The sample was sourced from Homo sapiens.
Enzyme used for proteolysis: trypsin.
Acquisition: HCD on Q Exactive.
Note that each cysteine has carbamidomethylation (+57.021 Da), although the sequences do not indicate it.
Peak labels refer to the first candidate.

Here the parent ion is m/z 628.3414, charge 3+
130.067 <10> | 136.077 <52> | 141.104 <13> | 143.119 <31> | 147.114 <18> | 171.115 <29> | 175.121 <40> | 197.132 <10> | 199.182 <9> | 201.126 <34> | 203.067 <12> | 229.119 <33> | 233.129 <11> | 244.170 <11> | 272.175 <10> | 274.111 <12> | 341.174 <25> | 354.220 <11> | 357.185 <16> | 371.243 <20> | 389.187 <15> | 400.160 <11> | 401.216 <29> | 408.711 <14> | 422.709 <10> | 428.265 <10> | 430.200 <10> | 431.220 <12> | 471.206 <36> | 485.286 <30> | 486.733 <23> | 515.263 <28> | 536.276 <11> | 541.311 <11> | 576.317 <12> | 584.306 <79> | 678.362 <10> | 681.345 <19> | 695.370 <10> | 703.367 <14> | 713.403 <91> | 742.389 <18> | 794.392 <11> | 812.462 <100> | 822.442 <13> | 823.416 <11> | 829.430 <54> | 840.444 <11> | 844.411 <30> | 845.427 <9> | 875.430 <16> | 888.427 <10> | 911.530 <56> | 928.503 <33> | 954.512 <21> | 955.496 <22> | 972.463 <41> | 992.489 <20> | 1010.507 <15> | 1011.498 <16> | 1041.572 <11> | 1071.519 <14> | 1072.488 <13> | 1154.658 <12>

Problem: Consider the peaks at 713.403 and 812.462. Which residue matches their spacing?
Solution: A gap of 99.059 fits valine (V), residue mass 99.068.

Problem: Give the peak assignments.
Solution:
136.077  imm(Y)
175.121  y1
197.132  int PV
201.126  int VE-CO
229.119  int VE
341.174  b6 2+
354.220  y3-NH3
371.243  y3
389.187  int PYQ
400.160  b3
422.709  b7 2+
471.206  b4
485.286  y4
486.733  b8 2+
536.276  b9 2+
681.345  b6
695.370  y6-H2O
713.403  y6
812.462  y7
844.411  b7
911.530  y8
972.463  b8
1071.519  b9

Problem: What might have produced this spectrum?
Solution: DFHALPYQVVEVNPVR
Posterior probability: 99%